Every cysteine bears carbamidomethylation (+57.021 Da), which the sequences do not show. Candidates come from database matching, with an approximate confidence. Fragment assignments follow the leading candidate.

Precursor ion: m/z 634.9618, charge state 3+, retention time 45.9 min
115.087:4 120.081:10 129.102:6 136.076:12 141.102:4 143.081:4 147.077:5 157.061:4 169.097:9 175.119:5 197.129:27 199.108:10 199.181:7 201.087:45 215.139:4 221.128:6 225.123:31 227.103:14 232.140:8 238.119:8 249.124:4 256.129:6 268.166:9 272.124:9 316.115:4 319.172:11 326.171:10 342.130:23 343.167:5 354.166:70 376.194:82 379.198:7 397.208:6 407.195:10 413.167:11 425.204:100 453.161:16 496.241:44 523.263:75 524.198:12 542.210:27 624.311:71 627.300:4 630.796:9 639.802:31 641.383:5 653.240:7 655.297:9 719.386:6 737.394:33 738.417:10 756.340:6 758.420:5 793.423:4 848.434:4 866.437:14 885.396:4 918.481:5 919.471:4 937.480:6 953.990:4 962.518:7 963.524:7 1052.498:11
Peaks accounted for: y1+ +R (175.119), y2+ +G (232.140), y3+ +S (319.172), y4+ +G (376.194), y5+ +F (523.263), y6+ +T (624.311), y7+ +L (737.394), y8+ +E (866.437), y9+ +A (937.480), y10+ +D (1052.498), y12++ +PE (639.802), b2+ +[Gln->pyro-Glu]-QL (225.123), b3+ +E (354.166), b4+ +A (425.204), b5+ +A (496.241), y7-H2O+ (719.386), y8-H2O+ (848.434), y9-H2O+ (919.471), y12-H2O++ (630.796), b4-H2O+ (407.195), a2+ (197.129), a3+ (326.171), a4+ (397.208), int(AA-CO) (115.087), int(AA) (143.081), int(EP-CO) (199.108), int(EA) (201.087), int(LT) (215.139), int(TF-CO) (221.128), int(EP) (227.103), int(TF) (249.124), int(EAA) (272.124), int(EDA) (316.115), int(PED) (342.130), int(PEDA) (413.167), int(PEDAE) (542.210), int(PEDAEL) (655.297), imm F (120.081)
Peptide call: [Gln->pyro-Glu]-QLEAAEPEDAELTFGSGR (high)
Theoretical neutral mass: 1901.8643 Da
Intensity explained: 83%
Cleavages seen: 15 of 17
Species: Homo sapiens
Measured neutral mass: 1901.864 Da
Order not shown by the fragments: Q1-L2, P7-E8

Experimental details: Species: Homo sapiens. Proteins were proteolysed with trypsin. These are HCD spectra.